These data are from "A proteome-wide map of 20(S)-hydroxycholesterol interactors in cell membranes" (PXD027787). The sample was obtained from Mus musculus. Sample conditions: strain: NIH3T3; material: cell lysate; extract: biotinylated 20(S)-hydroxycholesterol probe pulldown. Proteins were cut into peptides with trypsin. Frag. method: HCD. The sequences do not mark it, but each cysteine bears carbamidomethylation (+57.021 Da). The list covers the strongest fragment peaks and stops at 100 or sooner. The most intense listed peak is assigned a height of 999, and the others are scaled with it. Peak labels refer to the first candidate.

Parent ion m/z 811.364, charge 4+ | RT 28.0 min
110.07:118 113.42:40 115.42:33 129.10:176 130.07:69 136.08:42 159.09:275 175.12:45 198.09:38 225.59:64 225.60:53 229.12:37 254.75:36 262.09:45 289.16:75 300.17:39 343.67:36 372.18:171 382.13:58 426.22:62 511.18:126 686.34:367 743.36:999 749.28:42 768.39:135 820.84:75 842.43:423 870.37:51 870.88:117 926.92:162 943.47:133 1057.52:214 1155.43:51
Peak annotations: 175.12 y1 +R, 289.16 y2 +N, 426.22 y3 +H, 686.34 y5 +PY, 343.67 y5++, 743.36 y6 +G, 372.18 y6++, 842.43 y7 +V, 943.47 y8 +T, 1057.52 y9 +N, 382.13 b3 +DEH, 511.18 b4 +E, 749.28 b6 +HT, 1155.43 b9 +YQD, 820.84 b13++, 870.37 b14++ +V, 926.92 b15++ +L, 229.12 int(EV), 262.09 int(M[+15.9949]N), 300.17 int(LW), 110.07 imm H, 136.08 imm Y, 159.09 imm W
Candidate: DEHEHTYQDKEEVVLWM[+15.9949]NTVGPYHNR
Est. probability: 85%
Other candidates: DEHEHTYQDKEEVVLW[+15.9949]MNTVGPYHNR, probability 5%
Formula: C141H204N40O47S; Matched intensity: 83%; Bonds covered: 15 of 25; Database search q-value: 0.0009; Neutral mass: 3241.427 Da; Specificity: one end was not made by the enzyme; Stretches of unproven order: D1-H3, H5-T6, Y7-D9, K10-V13, W16-M17, P22-Y23